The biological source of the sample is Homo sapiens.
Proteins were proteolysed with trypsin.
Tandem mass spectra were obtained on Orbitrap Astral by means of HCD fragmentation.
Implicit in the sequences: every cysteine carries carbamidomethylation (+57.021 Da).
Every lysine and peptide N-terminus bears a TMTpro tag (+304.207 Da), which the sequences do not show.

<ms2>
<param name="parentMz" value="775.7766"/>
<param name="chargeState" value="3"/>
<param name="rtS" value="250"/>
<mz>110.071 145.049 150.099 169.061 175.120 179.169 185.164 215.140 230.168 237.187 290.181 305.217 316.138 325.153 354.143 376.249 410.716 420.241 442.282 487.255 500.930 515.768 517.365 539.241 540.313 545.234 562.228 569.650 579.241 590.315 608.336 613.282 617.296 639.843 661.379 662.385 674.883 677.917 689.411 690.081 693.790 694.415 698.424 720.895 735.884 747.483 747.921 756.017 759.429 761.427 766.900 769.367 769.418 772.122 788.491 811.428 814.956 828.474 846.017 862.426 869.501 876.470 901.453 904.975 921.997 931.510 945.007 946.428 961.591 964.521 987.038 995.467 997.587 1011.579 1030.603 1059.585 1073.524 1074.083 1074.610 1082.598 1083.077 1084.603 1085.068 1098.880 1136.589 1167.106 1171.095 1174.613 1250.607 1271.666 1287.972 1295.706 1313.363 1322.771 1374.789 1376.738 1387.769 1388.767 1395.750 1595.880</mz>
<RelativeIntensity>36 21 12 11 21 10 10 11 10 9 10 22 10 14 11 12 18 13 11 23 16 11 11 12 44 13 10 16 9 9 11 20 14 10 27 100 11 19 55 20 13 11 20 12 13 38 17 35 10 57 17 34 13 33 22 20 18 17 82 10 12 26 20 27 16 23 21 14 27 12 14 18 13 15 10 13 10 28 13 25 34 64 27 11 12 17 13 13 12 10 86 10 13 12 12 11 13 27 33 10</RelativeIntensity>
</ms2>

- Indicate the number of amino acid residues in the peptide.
  Number of residues: 15.

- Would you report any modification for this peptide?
  No.

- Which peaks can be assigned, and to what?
  110.071 = imm(H) | 175.120 = y1 | 517.365 = b2 | 590.315 = y7-NH3++ | 639.843 = y8-NH3++ | 662.385 = b10++ | 689.411 = b4 | 769.418 = y10++ | 788.491 = b5 | 876.470 = y12++ | 904.975 = y13++ | 1011.579 = b13++ | 1030.603 = b7 | 1059.585 = y6 | 1295.706 = y8

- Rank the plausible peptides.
  VLGDVIEVHGKHEER, 0.99

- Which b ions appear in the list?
  b2, b4, b5, b7, b10 and b13.